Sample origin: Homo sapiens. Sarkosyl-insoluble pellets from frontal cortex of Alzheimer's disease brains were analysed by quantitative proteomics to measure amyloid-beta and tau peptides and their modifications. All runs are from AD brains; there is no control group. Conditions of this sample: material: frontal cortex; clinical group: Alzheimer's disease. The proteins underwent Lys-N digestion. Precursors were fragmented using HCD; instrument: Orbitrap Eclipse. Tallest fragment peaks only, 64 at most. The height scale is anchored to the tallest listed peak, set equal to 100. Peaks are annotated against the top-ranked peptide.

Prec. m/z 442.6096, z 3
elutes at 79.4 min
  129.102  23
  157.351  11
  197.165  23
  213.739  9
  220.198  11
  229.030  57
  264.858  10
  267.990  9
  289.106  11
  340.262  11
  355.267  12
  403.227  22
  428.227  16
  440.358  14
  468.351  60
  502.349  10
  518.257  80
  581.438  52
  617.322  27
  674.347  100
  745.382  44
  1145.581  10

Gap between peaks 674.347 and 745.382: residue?
Difference 71.035, in line with alanine (A) (residue mass 71.037).

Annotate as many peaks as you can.
403.227 = y3+ +RLD; 518.257 = y4+ +D; 617.322 = y5+ +V; 674.347 = y6+ +G; 745.382 = y7+ +A; 355.267 = b3+ +KLL; 468.351 = b4+ +L; 581.438 = b5+ +L; 440.358 = a4+

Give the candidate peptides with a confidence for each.
KLLLLAGVDRLD (prob. 0.99)

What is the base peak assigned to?
The peak at m/z 674.347 belongs to y6+, i.e. the last 6 residues (GVDRLD), charge 1+.

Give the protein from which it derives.
Protein phosphatase methylesterase 1 (PPME1, Q9Y570), residues 316 to 327.

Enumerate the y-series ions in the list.
y3, y4, y5, y6 and y7.